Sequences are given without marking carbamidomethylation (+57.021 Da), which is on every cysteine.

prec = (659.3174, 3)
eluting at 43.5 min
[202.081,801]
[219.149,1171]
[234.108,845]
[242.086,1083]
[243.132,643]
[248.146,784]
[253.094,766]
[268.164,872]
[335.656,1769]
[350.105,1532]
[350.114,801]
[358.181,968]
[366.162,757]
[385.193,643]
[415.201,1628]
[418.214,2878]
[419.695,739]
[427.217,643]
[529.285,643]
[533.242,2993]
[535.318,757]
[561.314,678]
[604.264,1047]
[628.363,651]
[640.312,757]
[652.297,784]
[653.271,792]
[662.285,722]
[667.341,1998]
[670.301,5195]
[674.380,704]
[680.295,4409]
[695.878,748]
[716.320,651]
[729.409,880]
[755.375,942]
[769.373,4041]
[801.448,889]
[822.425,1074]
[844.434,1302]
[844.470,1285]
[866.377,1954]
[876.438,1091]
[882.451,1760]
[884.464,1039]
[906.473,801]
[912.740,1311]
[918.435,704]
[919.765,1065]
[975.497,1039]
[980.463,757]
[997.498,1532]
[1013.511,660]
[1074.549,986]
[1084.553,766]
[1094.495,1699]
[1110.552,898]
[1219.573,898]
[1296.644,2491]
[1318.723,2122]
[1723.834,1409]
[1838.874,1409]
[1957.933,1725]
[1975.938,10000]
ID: HDDVGGVWLDIVHDGWR (almost certain)
Modifications: none; Molecular formula: C89H126N26O26; Calculated mass: 1974.9337 Da; Cleavages seen: 11 of 16; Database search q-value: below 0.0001; Organism: Caulobacter vibrioides; Order taken from the database: D3-V4, G5-V7, G15-R17
What each peak is: y3 +GWR = 418.21 | y4 +D = 533.24 | y5 +H = 670.30 | y5++ = 335.66 | y6 +V = 769.37 | y6++ = 385.19 | y7 +I = 882.45 | y8 +D = 997.50 | y9 +L = 1110.55 | y10 +W = 1296.64 | y13++ +GGV = 755.38 | y15 +DV = 1723.83 | y16 +D = 1838.87 | b2 +HD = 253.09 | b7 = 680.30 | b8 +W = 866.38 | b10 +LD = 1094.50 | y5-H2O = 652.30 | y5-NH3 = 653.27 | y8-NH3 = 980.46 | y10-NH3++ = 640.31 | b3-H2O = 350.11 | b7-H2O = 662.29 | p = 1975.94

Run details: Taxon: Caulobacter vibrioides NA1000. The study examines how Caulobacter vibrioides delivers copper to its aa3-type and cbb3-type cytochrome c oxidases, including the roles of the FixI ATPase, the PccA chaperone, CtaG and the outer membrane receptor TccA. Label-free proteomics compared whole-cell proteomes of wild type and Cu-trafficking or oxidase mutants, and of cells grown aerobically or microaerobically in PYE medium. Digest: trypsin. Acquisition was done on timsTOF Pro.